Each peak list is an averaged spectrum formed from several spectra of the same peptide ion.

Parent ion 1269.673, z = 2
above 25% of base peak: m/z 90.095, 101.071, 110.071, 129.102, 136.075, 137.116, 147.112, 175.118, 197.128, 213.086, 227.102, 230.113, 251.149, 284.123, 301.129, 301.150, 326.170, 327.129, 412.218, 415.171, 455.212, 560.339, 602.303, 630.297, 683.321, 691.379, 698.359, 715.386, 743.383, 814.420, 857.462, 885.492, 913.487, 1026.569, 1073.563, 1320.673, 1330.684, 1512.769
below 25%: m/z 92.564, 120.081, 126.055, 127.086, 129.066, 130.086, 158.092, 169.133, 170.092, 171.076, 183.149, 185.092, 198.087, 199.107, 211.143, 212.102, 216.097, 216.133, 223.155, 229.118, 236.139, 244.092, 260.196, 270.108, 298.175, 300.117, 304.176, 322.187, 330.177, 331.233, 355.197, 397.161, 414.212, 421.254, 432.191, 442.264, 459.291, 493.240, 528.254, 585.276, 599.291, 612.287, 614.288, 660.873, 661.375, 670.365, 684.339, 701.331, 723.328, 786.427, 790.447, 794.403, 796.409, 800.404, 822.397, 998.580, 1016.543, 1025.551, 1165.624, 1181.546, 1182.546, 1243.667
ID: SKNYHIAVLPGDGIGPEVMTQALK
Estimated confidence: very high
Modified residues: none
Formula: C113H184N30O34S
Explained intensity: 54%
Bond coverage: 18 of 23
From protein: 3-isopropylmalate dehydrogenase (leuB, P30125)
Organism: Escherichia coli
Ion assignments:
101.071	imm Q
110.071	imm H
129.102	y_1-18
130.086	y_1-17
136.075	imm Y
147.112	y_1
199.107	b_2-17
216.133	b_2
260.196	y_2
270.108	internal PGD
284.123	internal GPE
301.150	internal TQA
322.187	internal HIA
326.170	internal PEV
327.129	internal PGDG
330.177	b_3
331.233	y_3
414.212	internal YHI
415.171	internal NYH
421.254	internal HIAV
432.191	internal MTQA
442.264	y_4-17
459.291	y_4
493.240	b_4
528.254	internal NYHI
560.339	y_5
602.303	a_5
612.287	b_5-18
630.297	b_5
691.379	y_6
715.386	a_6
743.383	b_6
786.427	a_7
790.447	y_7
796.409	b_7-18
814.420	b_7
885.492	a_8
913.487	b_8
998.580	a_9
1016.543	y_9
1026.569	b_9
1073.563	y_10
1243.667	y_12
1512.769	y_15

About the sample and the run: Biological source: Escherichia coli. The experiment used HCD for fragmentation.